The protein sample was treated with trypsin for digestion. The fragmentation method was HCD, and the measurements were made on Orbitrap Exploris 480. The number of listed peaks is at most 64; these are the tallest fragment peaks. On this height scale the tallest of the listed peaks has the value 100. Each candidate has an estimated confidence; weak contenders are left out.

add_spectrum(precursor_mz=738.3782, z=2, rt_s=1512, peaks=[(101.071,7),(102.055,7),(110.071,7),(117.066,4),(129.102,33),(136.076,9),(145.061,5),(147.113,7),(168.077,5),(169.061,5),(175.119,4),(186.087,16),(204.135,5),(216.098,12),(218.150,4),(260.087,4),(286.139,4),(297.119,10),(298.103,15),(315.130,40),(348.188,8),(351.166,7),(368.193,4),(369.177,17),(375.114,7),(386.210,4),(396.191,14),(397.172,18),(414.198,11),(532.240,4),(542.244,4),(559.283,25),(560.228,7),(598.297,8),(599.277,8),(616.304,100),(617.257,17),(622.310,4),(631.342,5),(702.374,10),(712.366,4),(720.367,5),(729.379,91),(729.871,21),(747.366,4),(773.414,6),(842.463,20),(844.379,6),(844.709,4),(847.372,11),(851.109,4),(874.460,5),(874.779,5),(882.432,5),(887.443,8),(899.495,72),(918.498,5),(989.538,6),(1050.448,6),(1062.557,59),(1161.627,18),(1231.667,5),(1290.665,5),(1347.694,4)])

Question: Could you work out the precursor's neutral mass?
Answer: Computed: 1474.742 Da. Method: (m/z − 1.00728) × 2.

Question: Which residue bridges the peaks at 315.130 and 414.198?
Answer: A gap of 99.068 fits valine (V), residue mass 99.068.

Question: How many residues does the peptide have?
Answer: The peptide has 15 residues.

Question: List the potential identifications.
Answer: {"QGEVYGLIGPNGSGK": "99%"}

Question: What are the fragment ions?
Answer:
616.304 y7
899.495 y10
1062.557 y11
315.130 b3
129.102 y1-H2O
559.283 y6
729.871 p-NH3 2+
1161.627 y12
397.172 b4-NH3
617.257 b6-NH3
186.087 b2
298.103 b3-NH3
396.191 b4-H2O
414.198 b4
297.119 b3-H2O
136.076 Y immonium
599.277 y7-NH3
348.188 y4
598.297 y7-H2O
101.071 a1
102.055 E immonium
147.113 y1
168.077 b2-H2O
145.061 GS internal
169.061 b2-NH3
1290.665 y13
204.135 y2
1347.694 y14
712.366 y8-NH3
747.366 b7
286.139 GEV internal
117.066 GS-CO internal